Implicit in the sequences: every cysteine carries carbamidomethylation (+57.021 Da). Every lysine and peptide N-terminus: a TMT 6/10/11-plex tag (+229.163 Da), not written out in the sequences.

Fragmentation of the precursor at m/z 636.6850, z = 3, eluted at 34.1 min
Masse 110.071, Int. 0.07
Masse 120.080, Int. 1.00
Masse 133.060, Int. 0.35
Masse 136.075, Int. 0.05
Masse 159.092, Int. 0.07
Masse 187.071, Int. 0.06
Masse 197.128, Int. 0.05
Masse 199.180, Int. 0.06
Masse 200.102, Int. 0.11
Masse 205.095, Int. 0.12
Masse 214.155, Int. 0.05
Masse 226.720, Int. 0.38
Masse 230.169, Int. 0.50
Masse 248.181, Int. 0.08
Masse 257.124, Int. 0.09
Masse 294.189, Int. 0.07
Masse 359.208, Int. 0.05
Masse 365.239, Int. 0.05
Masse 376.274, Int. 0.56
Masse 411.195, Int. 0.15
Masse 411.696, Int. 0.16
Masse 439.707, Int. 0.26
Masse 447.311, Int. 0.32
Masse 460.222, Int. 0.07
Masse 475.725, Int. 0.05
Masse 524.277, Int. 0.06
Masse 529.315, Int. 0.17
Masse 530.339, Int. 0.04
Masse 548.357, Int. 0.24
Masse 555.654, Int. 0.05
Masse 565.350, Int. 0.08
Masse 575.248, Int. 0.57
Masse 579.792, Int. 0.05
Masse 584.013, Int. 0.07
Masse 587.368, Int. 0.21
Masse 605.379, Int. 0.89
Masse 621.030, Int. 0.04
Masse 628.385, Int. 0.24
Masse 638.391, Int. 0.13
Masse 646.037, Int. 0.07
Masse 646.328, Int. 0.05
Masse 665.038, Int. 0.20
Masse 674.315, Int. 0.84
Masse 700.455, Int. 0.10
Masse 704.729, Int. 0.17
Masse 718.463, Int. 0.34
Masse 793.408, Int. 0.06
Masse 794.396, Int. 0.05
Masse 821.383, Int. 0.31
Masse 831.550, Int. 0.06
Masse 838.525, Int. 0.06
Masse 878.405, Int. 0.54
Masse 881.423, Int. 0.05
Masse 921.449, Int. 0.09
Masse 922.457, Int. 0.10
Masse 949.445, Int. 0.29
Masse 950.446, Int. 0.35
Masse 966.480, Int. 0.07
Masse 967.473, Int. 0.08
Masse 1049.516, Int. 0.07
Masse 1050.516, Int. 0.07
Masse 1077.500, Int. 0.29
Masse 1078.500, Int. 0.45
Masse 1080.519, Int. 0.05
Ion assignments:
376.274,y1
447.311,y2
548.357,y3
605.379,y4
718.463,y5
831.550,y6
460.222,b2
575.248,b3
674.315,b4
821.383,b5
878.405,b6
949.445,b7
1077.500,b8
587.368,y4-H2O
294.189,y4-H2O++
700.455,y5-H2O
646.328,a4
921.449,a7
1049.516,a8
200.102,internal-AQ
205.095,internal-FG
257.124,internal-GAQ
120.080,Imm-F
230.169,intact tag
922.457,a7 M+1
950.446,b7 M+1
1050.516,a8 M+1
Candidates:
1) DDDVFGAQIIGTAK (99%)
Modifications: only the fixed ones | Calculated mass: 1907.0406 Da | Backbone bonds with an ion: 12 of 13 | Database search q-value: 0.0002 | Neutral mass: 1907.033 Da | Stretches of unproven order: D1-D2

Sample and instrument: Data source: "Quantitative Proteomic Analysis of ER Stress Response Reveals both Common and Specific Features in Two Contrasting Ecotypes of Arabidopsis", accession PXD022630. Taxon: Arabidopsis thaliana. Sample conditions: material: whole seedlings. Digestion of the proteins employed trypsin. Note that the data were acquired on Q Exactive with HCD fragmentation.